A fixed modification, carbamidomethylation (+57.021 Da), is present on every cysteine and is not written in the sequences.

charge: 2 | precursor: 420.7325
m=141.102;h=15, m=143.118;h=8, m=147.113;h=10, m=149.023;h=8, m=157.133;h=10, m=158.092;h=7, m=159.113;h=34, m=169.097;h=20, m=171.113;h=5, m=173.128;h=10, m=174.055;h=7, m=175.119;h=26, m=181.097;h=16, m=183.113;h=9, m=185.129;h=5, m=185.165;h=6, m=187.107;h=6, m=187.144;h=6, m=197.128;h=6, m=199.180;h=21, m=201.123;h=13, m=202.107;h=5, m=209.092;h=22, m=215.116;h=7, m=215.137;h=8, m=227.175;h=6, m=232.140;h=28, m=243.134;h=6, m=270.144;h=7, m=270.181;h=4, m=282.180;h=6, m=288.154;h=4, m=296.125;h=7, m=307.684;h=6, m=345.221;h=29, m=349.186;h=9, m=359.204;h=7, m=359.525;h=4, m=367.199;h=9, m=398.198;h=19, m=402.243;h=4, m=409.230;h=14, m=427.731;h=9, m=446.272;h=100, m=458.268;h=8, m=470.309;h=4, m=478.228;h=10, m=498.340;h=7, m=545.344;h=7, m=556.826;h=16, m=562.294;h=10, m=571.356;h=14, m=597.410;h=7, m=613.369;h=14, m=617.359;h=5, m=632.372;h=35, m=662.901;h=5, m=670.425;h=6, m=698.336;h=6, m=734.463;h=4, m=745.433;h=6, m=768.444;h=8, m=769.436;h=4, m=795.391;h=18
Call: [-17.0265]-QPSVTIGR (prob. 99%)
Molecular formula: C36H61N11O12 | Monoisotopic mass: 839.4501 Da | Intensity explained: 41% | Backbone bonds with an ion: 6 of 7 | Source protein: Forkhead box protein K1 (FOXK1, P85037) | Protein positions: 120-127 | Order taken from the database: Q1-P2
Fragment ions:
y1-17	158.092
y1	175.119
a2	181.097
b2	209.092
y2-17	215.116
y2	232.140
int(SVT-18)	270.144
int(SVT)	288.154
b3	296.125
y6-18^2	307.684
y3	345.221
y4	446.272
b5-18	478.228
y5	545.344
y6	632.372

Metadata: Source species: Homo sapiens. Digest: trypsin. Precursors were fragmented using HCD.